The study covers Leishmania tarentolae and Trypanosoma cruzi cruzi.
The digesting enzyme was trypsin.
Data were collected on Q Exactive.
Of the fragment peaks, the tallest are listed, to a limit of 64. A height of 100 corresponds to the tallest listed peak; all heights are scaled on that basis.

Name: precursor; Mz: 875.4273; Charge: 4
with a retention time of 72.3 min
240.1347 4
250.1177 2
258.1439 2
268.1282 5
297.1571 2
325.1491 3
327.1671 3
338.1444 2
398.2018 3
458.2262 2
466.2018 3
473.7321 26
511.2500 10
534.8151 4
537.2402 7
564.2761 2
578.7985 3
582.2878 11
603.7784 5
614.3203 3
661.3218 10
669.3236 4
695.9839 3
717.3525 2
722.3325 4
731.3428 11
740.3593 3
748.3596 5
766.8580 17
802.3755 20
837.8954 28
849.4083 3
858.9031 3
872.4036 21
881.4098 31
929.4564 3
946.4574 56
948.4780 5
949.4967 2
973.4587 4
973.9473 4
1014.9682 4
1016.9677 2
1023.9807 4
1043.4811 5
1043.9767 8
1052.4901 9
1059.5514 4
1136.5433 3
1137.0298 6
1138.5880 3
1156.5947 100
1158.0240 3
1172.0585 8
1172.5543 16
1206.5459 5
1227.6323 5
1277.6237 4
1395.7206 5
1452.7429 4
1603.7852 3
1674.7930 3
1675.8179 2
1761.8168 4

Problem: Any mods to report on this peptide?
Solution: No modifications to list.

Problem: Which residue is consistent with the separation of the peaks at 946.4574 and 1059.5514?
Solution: The separation is 113.0940, consistent with leucine or isoleucine (L/I) at residue mass 113.0841.

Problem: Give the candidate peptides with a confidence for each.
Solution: HAEGAAPSRAEEPSAAAASPSTGPAAPIPTSPSTSGGR
Confidence in the match: secure

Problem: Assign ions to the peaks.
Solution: 240.1347: internal AAP | 297.1571: internal GAAP | 327.1671: internal AAPS | 338.1444: b_3 | 398.2018: internal PSAAA | 466.2018: b_5 | 473.7321: y_10^2+ | 511.2500: internal PSTGPA | 537.2402: b_6 | 564.2761: y_6 | 578.7985: y_12^2+ | 603.7784: b_12^2+ | 614.3203: y_13^2+ | 661.3218: y_7 | 722.3325: b_15-H2O^2+ | 731.3428: b_15^2+ | 748.3596: y_8 | 766.8580: b_16^2+ | 802.3755: b_17^2+ | 837.8954: b_18^2+ | 849.4083: y_9 | 872.4036: b_19-H2O^2+ | 881.4098: b_19^2+ | 946.4574: y_10 | 948.4780: b_10 | 973.4587: b_21^2+ | 1014.9682: b_22-H2O^2+ | 1023.9807: b_22^2+ | 1043.4811: b_23-H2O^2+ | 1043.9767: b_23-NH3^2+ | 1052.4901: b_23^2+ | 1059.5514: y_11 | 1136.5433: b_25^2+ | 1138.5880: y_12-H2O | 1156.5947: y_12 | 1172.0585: b_26^2+ | 1172.5543: b_26^2+ M+1 | 1206.5459: b_12 | 1227.6323: y_13 | 1395.7206: y_15 | 1452.7429: y_16 | 1674.7930: b_18 | 1761.8168: b_19